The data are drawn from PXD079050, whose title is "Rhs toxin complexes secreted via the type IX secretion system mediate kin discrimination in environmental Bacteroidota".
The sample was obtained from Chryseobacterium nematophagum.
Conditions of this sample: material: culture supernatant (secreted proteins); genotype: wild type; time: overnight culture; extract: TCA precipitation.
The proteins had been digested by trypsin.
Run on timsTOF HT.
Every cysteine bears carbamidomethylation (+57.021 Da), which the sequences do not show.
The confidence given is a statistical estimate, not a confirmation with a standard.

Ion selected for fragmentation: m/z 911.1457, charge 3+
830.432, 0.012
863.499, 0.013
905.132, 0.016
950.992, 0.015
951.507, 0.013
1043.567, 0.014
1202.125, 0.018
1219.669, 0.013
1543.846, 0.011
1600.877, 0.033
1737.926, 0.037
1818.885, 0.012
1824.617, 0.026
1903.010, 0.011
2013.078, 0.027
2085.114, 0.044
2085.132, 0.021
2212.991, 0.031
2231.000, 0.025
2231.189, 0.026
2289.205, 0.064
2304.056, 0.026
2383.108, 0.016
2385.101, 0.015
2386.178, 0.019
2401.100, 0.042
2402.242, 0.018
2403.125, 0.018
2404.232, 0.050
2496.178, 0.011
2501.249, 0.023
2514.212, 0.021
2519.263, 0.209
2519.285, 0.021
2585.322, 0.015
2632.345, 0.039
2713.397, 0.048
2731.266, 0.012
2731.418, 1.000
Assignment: VIDN[+0.9840]GFAIYHGPINQ[+0.9840]NLKFENVVK (prob. 0.35); or VIDNGFAIYHGPINQ[+0.9840]NLKFENVVK via the M+1 peak (prob. 0.30); or VIDN[+0.9840]GFAIYHGPINQN[+0.9840]LKFENVVK (prob. 0.25)
From protein: 1-phosphatidylinositol phosphodiesterase (D1632_04085, A0A3M7LGE2)
Location: 110-133
Measured neutral mass: 2730.415 Da
Fragment matches (first sequence):
863.50 → y7
905.13 → parent-H2O+++
950.99 → y16++
1219.67 → y10
1543.85 → y13
1600.88 → y14
1737.93 → y15
2085.11 → y18
2289.21 → y20
2404.23 → y21
2501.25 → y22-H2O
2519.26 → y22
2585.32 → b23
2632.35 → y23
2731.42 → parent